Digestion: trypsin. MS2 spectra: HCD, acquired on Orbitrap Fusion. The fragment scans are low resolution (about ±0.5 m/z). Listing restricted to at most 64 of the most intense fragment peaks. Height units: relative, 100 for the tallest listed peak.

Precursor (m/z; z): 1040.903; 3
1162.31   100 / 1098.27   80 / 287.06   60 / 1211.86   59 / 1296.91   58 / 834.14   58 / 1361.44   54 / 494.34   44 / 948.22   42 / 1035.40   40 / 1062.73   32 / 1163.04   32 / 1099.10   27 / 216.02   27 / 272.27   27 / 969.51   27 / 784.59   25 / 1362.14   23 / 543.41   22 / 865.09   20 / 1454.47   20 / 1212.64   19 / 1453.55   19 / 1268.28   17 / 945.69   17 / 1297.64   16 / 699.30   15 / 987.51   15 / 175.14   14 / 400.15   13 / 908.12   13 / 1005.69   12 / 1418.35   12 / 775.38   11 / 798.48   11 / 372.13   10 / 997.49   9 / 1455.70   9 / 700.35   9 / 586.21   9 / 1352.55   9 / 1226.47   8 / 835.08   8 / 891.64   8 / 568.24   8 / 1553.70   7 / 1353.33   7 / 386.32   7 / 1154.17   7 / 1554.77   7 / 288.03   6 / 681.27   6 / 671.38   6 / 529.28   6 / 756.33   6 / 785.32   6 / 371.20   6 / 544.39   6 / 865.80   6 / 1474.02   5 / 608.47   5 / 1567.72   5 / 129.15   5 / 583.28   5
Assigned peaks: 175.14: y1+ | 216.02: b2+ | 272.27: y4++ | 287.06: b3+ | 372.13: a4+ | 386.32: y6++ | 400.15: b4+ | 494.34: y8++ | 529.28: b5+ | 543.41: y4+ | 544.39: y4+ 13C | 568.24: b6-H2O+ | 586.21: b6+ | 608.47: y10++ | 671.38: a7+ | 681.27: b7-H2O+ | 699.30: b7+ | 700.35: b7+ 13C | 775.38: y21+++ or y14-H2O++ | 784.59: y14++ | 798.48: b8+ | 834.14: y15++ | 865.09: y24+++ | 891.64: y16++ | 908.12: y25+++ | 945.69: y26+++ | 948.22: y17++ | 987.51: y8+ | 997.49: b10+ | 1005.69: y18++ | 1062.73: y19++ | 1098.27: y20++ | 1162.31: y21++ | 1211.86: y22++ | 1226.47: b12+ | 1268.28: y23++ | 1296.91: y24++ | 1361.44: y25++ | 1453.55: y27++ | 1454.47: b14+ | 1474.02: b28++ | 1553.70: b15+ | 1554.77: b15+ 13C | 1567.72: y14+
Sequence: SQAIEGLVKANDIDVPAALIDSEIDVLRR (0.99)
Modified residues: none; Molecular formula: C135H230N38O46; Theoretical neutral mass: 3119.6826 Da; Bond coverage: 19 of 28; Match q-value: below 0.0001; Observed mass: 3119.687 Da; Order not fixed by the main ion series: S1-Q2, P16-L19, I20-D21, S22-E23, I24-D25, V26-R28